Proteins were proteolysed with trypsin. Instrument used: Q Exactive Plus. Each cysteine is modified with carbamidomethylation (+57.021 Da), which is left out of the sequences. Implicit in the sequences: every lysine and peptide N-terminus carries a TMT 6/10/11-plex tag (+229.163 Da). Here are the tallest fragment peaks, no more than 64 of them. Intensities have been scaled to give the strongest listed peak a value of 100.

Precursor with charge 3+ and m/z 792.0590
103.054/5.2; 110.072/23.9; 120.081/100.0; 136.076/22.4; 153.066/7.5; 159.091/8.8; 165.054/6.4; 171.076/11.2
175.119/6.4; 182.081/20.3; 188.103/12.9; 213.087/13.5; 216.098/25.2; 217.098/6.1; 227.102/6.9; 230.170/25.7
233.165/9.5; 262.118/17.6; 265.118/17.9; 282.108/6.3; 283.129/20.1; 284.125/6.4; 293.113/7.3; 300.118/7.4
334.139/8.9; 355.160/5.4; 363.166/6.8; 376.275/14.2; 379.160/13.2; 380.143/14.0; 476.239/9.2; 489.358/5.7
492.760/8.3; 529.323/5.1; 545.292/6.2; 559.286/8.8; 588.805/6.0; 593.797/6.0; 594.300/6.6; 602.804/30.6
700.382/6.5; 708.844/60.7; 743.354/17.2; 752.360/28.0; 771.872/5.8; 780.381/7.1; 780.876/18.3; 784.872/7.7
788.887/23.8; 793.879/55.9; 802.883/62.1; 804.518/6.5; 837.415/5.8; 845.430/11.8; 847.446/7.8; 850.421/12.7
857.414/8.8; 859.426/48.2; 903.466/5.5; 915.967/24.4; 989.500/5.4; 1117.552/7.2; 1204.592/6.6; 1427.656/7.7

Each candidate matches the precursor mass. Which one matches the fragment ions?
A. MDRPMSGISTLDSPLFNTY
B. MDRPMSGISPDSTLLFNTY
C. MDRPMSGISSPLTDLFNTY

The answer is B. Looking at matched b and y ions, we get 10 for A, 12 for B and 10 for C.

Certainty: 99%
Explained peaks:
120.081: F immonium
136.076: Y immonium
182.081: y1
188.103: internal NT-28
213.087: internal PD
216.098: internal NT
230.170: tag ion
262.118: internal FN
265.118: y2-18
282.108: internal SPD-18
283.129: y2
300.118: internal SPD
363.166: internal FNT
379.160: y3-18
380.143: y3-17
476.239: b2
559.286: b8^2+
593.797: b9-18^2+
594.300: b9-18^2+ M+1
602.804: b9^2+
708.844: b11^2+
743.354: b12-18^2+
752.360: b12^2+
793.879: b13-18^2+
802.883: b13^2+
850.421: b14-18^2+
859.426: b14^2+
915.967: b15^2+
989.500: b16^2+
1204.592: b9